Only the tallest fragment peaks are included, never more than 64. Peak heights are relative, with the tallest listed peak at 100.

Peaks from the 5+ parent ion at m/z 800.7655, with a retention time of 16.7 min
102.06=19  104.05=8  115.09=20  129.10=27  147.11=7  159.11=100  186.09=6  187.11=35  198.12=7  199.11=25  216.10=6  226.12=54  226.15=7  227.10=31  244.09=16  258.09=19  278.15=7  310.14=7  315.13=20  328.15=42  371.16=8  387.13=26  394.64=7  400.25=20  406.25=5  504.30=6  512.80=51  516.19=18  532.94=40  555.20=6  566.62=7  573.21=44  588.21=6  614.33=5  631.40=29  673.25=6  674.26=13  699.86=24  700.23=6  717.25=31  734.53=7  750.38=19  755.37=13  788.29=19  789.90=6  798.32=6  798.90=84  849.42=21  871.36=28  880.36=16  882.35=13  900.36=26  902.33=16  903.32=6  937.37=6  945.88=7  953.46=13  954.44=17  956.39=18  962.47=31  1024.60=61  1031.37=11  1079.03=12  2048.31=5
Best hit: SVPC[+57.0215]ESNEANEANEANKTMPETPTGDSDPQPAPKKMK
Certainty: fairly confident, 90%
Mods: carbamidomethylation on C4
Monoisotopic mass: 3998.7932 Da
Precursor error: -0.5 ppm
Cleavages seen: 12 of 36
From protein: Sperm protein associated with the nucleus on the X chromosome B1 (SPANXB1, Q9NS25)
Organism: Homo sapiens
Peak identities: 102.06 Imm-E, 104.05 Imm-M, 129.10 y1-H2O, 147.11 y1, 159.11 a2, 186.09 int(AN), 187.11 b2, 198.12 int(PQ-CO), 199.11 int(TP), 216.10 int(NE-CO), 226.12 int(PQ), 226.15 int(PK), 227.10 int(PE), 244.09 int(NE), 258.09 int(PC[+57.0215]), 278.15 y2, 310.14 int(PET-H2O), 315.13 int(NEA), 328.15 int(PET), 371.16 int(PTGD), 387.13 int(PC[+57.0215]E), 400.25 y7(2+), 406.25 y3, 512.80 y9(2+), 532.94 y15(3+), 566.62 y16(3+), 573.21 int(PTGDSD), 588.21 int(PC[+57.0215]ESN), 631.40 y5, 699.86 y13(2+), 717.25 int(PC[+57.0215]ESNE), 750.38 y14(2+), 789.90 y15-H2O(2+), 798.90 y15(2+), 849.42 y16(2+), 953.46 y18-H2O(2+), 956.39 b9-H2O, 962.47 y18(2+), 1024.60 y9

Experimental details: Derived from Homo sapiens. The sample: material: ejaculated spermatozoa. Cleavage enzyme: trypsin. The data were collected using HCD fragmentation.